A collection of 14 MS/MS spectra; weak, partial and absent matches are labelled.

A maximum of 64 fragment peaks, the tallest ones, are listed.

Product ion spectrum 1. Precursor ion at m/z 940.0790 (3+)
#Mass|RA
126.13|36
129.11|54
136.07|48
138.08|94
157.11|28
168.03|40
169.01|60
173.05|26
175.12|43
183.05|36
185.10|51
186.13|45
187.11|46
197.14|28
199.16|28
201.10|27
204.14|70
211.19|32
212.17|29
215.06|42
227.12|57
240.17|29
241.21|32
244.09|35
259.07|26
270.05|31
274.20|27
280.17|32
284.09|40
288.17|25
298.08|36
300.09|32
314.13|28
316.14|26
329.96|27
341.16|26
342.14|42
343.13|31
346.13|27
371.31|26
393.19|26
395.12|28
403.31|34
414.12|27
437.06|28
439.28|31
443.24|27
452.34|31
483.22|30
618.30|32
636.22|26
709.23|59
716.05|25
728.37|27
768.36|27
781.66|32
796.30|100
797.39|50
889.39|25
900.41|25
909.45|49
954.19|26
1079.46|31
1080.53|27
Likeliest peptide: no peptide assigned

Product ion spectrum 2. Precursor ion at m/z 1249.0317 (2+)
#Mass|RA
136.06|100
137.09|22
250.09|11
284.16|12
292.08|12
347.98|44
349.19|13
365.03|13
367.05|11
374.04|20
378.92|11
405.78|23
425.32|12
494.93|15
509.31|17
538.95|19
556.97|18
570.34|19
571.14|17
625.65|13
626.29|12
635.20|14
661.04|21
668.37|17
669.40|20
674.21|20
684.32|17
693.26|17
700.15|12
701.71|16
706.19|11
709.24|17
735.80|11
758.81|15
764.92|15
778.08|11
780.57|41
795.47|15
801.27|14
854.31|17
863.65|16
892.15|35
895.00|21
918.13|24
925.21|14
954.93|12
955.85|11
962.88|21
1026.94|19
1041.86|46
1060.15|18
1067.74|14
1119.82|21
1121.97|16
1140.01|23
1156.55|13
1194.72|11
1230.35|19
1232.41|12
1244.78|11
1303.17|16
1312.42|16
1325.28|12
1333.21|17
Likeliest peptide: no confident match

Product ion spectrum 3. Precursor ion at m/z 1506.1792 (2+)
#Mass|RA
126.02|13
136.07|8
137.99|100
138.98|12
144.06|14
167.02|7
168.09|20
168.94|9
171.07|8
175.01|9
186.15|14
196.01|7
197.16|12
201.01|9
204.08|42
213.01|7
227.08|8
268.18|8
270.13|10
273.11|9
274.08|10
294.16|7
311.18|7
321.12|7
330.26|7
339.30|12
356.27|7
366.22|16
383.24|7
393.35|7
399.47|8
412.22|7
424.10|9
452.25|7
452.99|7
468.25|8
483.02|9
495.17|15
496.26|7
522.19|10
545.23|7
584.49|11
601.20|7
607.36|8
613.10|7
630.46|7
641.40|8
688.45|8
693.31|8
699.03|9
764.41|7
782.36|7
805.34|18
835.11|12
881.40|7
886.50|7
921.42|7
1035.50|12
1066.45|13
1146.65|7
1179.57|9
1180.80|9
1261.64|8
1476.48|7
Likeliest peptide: no reliable match

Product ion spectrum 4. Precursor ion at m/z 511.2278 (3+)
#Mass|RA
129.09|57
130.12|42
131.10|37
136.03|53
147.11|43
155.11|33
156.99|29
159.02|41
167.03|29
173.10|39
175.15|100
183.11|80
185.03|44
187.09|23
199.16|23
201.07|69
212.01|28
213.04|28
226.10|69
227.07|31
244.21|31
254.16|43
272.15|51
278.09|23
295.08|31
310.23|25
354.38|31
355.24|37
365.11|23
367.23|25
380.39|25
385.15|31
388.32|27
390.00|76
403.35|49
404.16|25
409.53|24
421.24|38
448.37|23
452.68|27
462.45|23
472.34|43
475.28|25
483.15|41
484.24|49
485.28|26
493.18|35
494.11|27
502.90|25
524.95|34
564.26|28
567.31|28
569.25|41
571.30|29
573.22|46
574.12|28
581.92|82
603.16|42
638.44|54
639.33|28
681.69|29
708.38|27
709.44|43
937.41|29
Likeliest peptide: unidentified

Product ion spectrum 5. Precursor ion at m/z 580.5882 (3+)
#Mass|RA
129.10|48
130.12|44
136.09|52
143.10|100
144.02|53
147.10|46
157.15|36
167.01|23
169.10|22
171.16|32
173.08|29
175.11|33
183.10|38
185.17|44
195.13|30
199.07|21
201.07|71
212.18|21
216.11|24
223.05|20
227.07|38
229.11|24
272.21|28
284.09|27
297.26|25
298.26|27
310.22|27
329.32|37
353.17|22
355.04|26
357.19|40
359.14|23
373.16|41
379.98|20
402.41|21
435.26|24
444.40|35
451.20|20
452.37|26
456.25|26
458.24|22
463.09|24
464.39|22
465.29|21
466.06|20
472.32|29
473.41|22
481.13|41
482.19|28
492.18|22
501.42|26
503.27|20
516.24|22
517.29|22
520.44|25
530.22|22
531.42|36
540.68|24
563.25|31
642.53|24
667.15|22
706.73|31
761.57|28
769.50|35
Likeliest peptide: no reliable match

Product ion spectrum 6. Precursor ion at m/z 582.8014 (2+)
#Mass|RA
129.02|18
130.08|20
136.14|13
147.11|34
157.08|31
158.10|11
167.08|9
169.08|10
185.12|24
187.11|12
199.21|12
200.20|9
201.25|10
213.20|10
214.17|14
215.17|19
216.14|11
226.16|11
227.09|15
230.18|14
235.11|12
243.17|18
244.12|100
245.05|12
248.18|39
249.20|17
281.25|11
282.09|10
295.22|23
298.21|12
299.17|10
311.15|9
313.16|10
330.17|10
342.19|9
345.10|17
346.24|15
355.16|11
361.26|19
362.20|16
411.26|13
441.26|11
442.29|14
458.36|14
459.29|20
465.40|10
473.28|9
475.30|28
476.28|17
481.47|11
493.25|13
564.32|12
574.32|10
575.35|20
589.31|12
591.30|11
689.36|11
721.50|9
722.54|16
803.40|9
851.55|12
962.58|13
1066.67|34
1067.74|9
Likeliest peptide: NSCK[Acetyl]TLKCPK picked at isotope +1, near certain, 98%
Elemental formula: C48H86N14O15S2
Peak annotations:
y(1) 147.11
y(2) 244.12
y(8) 962.58
y(1)-H2O 129.02
y(1)-NH3 130.08
y(2)-H2O 226.16
y(3)-NH3 330.17
b(2)-NH3 185.12
y(4) or b(4) 475.30
b(6) or y(6) 689.36

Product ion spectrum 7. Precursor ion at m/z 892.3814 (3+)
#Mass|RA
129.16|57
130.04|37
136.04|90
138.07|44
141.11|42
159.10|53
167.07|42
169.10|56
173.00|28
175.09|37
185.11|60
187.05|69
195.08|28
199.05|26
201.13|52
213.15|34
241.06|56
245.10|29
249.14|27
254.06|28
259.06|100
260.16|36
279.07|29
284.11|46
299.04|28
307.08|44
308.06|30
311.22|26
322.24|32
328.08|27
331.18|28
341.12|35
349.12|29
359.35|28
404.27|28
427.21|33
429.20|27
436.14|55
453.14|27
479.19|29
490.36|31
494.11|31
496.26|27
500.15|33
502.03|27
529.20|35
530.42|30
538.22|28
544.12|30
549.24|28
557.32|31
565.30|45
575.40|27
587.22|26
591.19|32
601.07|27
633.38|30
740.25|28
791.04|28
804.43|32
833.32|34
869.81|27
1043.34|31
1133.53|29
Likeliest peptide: no confident match

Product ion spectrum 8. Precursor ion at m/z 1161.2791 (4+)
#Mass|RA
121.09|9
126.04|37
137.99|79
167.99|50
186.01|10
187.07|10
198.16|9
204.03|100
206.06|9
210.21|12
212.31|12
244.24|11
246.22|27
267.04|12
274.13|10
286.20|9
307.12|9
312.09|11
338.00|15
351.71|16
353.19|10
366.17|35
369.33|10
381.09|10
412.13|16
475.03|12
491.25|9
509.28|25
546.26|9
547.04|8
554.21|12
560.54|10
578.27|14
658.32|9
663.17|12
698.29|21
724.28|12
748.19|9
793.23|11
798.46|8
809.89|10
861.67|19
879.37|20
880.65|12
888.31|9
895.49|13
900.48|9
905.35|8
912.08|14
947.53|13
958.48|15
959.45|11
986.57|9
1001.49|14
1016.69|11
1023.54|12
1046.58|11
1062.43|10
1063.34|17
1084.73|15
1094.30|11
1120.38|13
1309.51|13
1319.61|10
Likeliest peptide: no confident match

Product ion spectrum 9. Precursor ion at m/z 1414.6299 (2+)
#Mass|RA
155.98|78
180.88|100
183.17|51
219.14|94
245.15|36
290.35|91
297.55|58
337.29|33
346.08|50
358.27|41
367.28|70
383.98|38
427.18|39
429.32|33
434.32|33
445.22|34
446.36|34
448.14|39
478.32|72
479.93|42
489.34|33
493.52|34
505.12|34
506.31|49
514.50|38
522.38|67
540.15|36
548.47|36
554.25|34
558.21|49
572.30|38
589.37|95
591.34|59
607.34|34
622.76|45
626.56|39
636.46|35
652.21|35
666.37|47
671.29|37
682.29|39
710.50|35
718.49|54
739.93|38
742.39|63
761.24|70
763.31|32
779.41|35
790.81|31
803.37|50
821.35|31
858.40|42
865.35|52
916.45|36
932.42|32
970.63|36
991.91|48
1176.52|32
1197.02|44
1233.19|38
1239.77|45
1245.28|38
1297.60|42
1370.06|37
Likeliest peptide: unknown

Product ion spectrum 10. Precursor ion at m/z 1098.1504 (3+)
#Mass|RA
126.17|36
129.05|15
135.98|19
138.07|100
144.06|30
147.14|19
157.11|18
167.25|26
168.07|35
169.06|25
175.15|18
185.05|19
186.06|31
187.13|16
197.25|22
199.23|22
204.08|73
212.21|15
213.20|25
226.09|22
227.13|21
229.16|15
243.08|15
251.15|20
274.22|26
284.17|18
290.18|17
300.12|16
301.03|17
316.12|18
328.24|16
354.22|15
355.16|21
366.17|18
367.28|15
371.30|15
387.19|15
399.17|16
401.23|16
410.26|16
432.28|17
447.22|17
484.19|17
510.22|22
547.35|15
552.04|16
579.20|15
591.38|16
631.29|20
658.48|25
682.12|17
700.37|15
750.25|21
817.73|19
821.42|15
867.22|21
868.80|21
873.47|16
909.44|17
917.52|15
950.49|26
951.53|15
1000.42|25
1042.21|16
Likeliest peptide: no confident match

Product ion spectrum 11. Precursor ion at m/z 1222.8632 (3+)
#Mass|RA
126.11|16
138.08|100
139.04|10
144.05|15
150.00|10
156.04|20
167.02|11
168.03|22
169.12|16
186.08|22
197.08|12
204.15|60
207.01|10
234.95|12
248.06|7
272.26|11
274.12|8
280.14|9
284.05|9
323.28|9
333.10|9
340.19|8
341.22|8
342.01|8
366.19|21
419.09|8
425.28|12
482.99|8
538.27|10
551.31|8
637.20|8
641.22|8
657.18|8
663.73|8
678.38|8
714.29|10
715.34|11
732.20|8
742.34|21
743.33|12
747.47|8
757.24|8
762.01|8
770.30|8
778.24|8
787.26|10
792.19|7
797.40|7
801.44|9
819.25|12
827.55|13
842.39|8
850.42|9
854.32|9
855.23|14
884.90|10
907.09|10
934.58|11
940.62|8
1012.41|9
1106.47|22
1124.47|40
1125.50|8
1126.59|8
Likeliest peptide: not identified

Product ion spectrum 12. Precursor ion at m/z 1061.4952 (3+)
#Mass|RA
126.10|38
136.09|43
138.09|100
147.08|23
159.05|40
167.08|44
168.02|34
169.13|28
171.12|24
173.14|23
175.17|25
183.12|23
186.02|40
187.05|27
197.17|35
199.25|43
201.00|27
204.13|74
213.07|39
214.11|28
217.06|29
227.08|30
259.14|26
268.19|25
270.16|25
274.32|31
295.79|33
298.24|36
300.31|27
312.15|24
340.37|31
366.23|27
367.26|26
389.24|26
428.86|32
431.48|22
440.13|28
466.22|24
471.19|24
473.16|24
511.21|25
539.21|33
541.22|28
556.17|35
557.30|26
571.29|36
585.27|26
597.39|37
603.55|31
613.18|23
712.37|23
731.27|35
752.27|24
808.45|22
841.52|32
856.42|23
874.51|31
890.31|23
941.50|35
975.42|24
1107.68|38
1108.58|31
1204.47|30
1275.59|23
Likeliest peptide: no confident match

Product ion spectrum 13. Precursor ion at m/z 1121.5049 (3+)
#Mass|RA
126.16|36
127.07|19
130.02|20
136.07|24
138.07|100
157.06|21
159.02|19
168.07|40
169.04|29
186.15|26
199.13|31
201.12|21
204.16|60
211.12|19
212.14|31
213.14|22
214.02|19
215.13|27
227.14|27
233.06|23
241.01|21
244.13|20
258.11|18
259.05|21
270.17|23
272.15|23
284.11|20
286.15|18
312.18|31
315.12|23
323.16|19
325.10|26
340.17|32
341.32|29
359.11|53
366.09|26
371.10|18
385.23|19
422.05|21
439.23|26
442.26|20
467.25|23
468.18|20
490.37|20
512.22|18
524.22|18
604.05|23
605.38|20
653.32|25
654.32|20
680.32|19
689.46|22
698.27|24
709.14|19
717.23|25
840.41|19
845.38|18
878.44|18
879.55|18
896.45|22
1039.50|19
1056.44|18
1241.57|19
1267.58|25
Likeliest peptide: none found

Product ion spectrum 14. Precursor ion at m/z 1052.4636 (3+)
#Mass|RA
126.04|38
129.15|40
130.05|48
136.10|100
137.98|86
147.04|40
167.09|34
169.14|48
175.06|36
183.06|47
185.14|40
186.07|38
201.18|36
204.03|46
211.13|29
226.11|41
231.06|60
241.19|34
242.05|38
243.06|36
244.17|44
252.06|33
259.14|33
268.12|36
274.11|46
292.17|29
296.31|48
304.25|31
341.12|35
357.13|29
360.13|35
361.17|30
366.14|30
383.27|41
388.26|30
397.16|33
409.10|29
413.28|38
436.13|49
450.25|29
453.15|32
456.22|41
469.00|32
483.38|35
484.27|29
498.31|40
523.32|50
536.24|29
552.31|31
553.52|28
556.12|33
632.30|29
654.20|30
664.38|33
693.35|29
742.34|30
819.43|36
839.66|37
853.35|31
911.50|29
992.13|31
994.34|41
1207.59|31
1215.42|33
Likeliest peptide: unknown

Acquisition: Taxon: Mus musculus. Instrument: Orbitrap Fusion Lumos. Fragment masses are of low resolution, good to about 0.5 m/z.